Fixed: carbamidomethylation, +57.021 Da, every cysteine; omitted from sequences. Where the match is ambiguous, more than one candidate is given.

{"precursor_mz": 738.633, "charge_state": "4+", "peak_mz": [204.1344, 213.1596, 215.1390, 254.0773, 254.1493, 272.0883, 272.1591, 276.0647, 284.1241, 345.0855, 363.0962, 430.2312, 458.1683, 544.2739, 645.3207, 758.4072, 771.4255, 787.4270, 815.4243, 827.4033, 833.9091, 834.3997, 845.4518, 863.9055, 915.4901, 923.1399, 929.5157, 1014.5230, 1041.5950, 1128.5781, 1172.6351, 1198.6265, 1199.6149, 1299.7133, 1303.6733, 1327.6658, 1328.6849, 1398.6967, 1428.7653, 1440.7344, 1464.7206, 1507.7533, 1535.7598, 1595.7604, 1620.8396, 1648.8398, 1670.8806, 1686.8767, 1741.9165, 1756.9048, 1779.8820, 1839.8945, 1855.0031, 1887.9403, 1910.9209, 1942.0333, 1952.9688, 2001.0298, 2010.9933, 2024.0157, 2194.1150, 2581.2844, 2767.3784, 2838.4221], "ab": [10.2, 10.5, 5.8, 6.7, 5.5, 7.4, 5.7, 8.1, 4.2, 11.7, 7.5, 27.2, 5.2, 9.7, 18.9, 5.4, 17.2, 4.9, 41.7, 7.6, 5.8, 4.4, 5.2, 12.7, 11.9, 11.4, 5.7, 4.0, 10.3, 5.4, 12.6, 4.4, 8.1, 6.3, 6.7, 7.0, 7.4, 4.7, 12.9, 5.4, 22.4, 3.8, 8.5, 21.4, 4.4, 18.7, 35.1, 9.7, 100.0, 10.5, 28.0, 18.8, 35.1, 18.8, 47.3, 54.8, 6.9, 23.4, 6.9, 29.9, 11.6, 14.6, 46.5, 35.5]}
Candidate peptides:
* IASVIARDEGWLAEHMMILGLTNPEGK [near certain, 99%]
PTMs: none; Protein match: phosphoenolpyruvate carboxykinase (GTP) (NEMVEDRAFT_v1g166171, A7S417); Organism: Nematostella vectensis; Order not shown by the fragments: I5-W11, L12-E14, P24-E25, G26-K27
Fragment ions:
204.13  y2
213.16  int. VI
215.14  int. LT
254.15  b3-H2O
272.16  b3
284.12  int. PEG
430.23  y4
544.27  y5
645.32  y6
758.41  y7
815.42  y8
923.14  y25 3+
1041.60  y10
1172.64  y11
1198.63  b11
1303.67  y12
1440.73  y13
1620.84  a15
1648.84  b15
1779.88  b16
1910.92  b17
2024.02  b18
2194.12  b20
2581.28  y23
2767.38  y25
2838.42  y26

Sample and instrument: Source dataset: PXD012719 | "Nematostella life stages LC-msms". Sample from Nematostella vectensis. The digestion used trypsin. Spectra from Q Exactive. Fragments with a clear isotope pattern were recalculated as singly charged ions.